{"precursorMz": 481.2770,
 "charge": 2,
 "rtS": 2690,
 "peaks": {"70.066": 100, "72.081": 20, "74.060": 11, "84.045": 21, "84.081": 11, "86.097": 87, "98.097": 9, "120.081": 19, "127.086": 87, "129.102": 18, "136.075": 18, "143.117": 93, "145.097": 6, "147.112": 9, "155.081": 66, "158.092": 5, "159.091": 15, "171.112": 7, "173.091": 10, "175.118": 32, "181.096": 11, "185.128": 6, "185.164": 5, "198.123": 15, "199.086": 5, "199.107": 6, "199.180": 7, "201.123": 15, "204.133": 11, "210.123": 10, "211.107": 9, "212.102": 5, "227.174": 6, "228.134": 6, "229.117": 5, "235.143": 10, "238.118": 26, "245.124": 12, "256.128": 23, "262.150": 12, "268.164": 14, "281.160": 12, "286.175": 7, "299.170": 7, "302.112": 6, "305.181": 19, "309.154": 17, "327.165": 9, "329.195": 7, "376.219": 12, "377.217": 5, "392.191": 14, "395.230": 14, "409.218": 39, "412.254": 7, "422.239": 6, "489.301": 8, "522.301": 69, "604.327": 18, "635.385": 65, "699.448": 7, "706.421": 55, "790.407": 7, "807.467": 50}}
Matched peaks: 175.12 = y_1 +R; 262.15 = y_2 +S; 409.22 = y_3 +F; 522.30 = y_4 +I; 635.39 = y_5 +L; 706.42 = y_6 +A; 807.47 = y_7 +T; 155.08 = b_2 +GP; 256.13 = b_3 +T; 327.17 = b_4 +A; 158.09 = y_1-NH3; 245.12 = y_2-NH3; 392.19 = y_3-NH3; 395.23 = y_7-H2O²⁺; 238.12 = b_3-H2O; 309.15 = b_4-H2O; 422.24 = b_5-H2O; 127.09 = a_2; 228.13 = a_3; 299.17 = a_4; 145.10 = int TA-CO; 171.11 = int PT-CO; 173.09 = int TA; 181.10 = int PT-H2O; 185.13 = int AL; 199.11 = int PT; 199.18 = int LI-CO; 227.17 = int LI; 268.16 = int TAL-H2O; 286.18 = int TAL; 70.07 = imm. P; 74.06 = imm. T; 86.10 = imm. L/I; 120.08 = imm. F
Best candidate: GPTALIFSR - 99%
PTMs: none
Theoretical neutral mass: 960.5393 Da
Precursor mass error: +0.2 ppm
Cleavages seen: 7 of 8
Precursor neutral mass: 960.539 Da

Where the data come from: The sample was obtained from Phaeodactylum tricornutum. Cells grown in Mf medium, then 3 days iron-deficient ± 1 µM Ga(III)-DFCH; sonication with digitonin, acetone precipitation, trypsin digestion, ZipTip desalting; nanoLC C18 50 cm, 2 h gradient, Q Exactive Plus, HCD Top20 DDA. For digestion, trypsin was used. The mass spectrometer was Q Exactive Plus.